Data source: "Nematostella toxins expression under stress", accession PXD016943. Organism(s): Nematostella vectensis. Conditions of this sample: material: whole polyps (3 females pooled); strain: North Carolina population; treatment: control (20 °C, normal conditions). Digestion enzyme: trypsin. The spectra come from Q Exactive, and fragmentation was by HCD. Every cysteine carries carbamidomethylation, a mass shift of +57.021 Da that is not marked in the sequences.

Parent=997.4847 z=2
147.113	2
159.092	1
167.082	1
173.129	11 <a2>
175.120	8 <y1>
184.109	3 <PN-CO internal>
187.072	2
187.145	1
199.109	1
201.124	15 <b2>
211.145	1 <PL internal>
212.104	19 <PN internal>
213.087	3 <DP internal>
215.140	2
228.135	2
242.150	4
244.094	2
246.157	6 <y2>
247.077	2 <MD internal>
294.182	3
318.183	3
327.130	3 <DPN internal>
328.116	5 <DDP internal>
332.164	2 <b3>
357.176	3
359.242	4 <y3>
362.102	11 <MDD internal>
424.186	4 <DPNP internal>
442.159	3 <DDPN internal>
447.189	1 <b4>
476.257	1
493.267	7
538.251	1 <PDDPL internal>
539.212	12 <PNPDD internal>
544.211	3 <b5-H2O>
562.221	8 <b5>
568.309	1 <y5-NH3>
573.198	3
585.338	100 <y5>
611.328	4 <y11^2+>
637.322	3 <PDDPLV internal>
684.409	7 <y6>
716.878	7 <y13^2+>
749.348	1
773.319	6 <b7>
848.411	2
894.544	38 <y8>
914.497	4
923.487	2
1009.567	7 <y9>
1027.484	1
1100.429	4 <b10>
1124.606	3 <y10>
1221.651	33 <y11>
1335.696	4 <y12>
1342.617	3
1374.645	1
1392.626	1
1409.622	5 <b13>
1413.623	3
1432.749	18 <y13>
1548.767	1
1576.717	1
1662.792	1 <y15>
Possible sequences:
#1 SLMDDPNPDDPLVPEIAR (confidence 0.99)
Modifications: none | Calculated monoisotopic mass: 1992.9463 Da | Matched intensity: 86% | Cleavages seen: 14 of 17 | Protein: E2 ubiquitin-conjugating enzyme (NEMVEDRAFT_v1g236730, A7RXR8) | Position in protein: 108-125 | Species: Nematostella vectensis